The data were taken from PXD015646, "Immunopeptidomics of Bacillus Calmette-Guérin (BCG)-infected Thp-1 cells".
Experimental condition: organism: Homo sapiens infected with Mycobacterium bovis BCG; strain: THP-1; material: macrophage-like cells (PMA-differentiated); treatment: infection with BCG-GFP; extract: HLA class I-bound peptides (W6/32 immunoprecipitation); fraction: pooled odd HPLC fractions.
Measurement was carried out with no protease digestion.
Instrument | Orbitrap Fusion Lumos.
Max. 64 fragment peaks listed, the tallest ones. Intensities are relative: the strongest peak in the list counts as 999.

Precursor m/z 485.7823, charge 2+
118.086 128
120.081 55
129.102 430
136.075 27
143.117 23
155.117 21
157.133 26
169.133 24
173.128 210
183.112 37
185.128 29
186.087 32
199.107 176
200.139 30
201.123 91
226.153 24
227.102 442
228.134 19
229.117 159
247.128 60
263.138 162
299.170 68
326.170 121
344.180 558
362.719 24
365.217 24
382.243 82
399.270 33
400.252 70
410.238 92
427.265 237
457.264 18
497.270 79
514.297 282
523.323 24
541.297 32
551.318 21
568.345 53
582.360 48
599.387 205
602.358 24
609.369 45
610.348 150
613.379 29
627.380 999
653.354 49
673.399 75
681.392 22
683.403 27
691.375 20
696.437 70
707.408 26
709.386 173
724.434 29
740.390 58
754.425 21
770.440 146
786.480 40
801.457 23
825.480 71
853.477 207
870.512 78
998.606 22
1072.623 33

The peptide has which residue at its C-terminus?
That is valine (V).

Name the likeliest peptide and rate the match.
SLKANIPEV (confident)

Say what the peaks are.
mz,ion
118.09,y1
247.13,y2
344.18,y3
457.26,y4
770.44,y7
201.12,b2
400.25,b4
514.30,b5
627.38,b6
724.43,b7
362.72,b7^2
853.48,b8
229.12,y2-H2O
326.17,y3-H2O
183.11,b2-H2O
382.24,b4-H2O
497.27,b5-NH3
609.37,b6-H2O
610.35,b6-NH3
707.41,b7-NH3
173.13,a2
599.39,a6
696.44,a7
825.48,a8
186.09,int. AN
199.11,int. PE-CO
200.14,int. KA
227.10,int. PE
228.13,int. NI
299.17,int. ANI
427.27,int. LKAN

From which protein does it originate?
Short transient receptor potential channel 4-associated protein (TRPC4AP, Q8TEL6, Homo sapiens), residues 488 to 496.

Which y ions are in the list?
y1, y2, y3, y4 and y7.

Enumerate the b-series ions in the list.
b2, b4, b5, b6, b7 and b8.